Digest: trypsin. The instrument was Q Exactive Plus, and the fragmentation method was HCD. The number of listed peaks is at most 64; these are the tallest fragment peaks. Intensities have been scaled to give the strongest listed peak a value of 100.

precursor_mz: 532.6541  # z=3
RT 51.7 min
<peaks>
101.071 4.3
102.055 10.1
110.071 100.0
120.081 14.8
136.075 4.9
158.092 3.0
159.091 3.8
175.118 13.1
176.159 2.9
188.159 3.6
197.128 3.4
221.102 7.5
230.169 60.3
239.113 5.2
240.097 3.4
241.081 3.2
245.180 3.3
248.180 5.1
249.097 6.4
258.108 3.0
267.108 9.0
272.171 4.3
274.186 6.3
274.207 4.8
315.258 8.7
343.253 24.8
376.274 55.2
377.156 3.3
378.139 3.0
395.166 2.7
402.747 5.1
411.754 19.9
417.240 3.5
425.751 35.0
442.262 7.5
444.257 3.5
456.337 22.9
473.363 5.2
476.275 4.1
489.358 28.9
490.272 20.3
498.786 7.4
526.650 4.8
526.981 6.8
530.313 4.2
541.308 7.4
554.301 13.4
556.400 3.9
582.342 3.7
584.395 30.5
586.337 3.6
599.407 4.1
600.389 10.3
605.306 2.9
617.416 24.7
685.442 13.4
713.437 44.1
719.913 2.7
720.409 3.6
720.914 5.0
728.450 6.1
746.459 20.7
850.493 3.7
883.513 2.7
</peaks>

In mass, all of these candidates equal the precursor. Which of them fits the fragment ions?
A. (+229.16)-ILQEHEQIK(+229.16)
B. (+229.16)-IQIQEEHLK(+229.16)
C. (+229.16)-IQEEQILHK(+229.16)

(+229.16)-ILQEHEQIK(+229.16), choice A. The matched b and y ions number 15 for A, 6 for B and 2 for C.

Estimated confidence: 0.99
What each peak is: 101.071 -> immonium Q; 102.055 -> immonium E; 110.071 -> immonium H; 230.169 -> intact tag; 239.113 -> int(EH-CO); 240.097 -> int(QE-H2O); 245.180 -> y2++; 249.097 -> int(EH-H2O); 258.108 -> int(QE); 267.108 -> int(EH); 315.258 -> a1; 343.253 -> b1; 376.274 -> y1; 377.156 -> int(QEH-H2O); 395.166 -> int(QEH); 417.240 -> b5-NH3++; 425.751 -> b5++; 442.262 -> y5++; 456.337 -> b2; 489.358 -> y2; 490.272 -> b6++; 526.650 -> p-H2O+++; 526.981 -> p-NH3+++; 554.301 -> b7++; 556.400 -> a3; 584.395 -> b3; 599.407 -> y3-H2O; 600.389 -> y3-NH3; 617.416 -> y3; 685.442 -> a4; 713.437 -> b4; 728.450 -> y4-H2O; 746.459 -> y4; 850.493 -> b5; 883.513 -> y5